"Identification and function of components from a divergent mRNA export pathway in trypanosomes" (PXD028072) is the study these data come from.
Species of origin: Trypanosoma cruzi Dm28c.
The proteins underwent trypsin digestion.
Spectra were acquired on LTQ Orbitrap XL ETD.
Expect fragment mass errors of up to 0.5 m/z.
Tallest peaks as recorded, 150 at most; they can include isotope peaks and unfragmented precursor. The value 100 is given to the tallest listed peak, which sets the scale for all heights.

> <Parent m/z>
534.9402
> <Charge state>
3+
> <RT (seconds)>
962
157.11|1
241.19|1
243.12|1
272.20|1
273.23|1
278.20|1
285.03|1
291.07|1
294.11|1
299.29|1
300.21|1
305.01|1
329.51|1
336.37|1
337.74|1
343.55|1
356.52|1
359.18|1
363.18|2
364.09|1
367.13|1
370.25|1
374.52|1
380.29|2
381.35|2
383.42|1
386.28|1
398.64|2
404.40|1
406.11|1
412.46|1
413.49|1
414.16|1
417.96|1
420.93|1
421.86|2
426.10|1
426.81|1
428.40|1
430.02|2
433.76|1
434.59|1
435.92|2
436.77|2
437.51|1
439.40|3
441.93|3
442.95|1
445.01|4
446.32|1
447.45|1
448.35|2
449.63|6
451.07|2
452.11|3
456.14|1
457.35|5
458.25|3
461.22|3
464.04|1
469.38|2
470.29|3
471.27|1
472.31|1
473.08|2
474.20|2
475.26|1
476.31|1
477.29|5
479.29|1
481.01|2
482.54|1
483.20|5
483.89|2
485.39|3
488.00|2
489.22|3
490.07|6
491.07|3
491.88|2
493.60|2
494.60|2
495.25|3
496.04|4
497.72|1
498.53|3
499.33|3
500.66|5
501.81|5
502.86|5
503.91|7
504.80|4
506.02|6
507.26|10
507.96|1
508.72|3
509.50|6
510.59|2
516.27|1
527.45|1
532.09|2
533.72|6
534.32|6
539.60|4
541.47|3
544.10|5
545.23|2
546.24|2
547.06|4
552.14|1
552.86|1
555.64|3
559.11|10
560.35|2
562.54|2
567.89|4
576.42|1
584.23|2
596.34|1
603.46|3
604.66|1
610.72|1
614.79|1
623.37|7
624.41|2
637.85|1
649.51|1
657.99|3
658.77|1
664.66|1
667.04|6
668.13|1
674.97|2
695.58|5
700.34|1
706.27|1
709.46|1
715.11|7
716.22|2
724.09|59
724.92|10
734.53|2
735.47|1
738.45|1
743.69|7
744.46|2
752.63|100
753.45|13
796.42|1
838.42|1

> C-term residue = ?
Arginine, symbol R.

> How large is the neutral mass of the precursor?
It is 1601.799 Da, since (m/z − 1.00728) × 3 gives that value.

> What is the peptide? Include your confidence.
VGGGSEVEVNEKKDR, secure

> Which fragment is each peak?
559.11 is y9^2+; 724.09 is y13^2+; 752.63 is y14^2+

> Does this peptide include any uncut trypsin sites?
Count: 2. Location: after K12 and K13.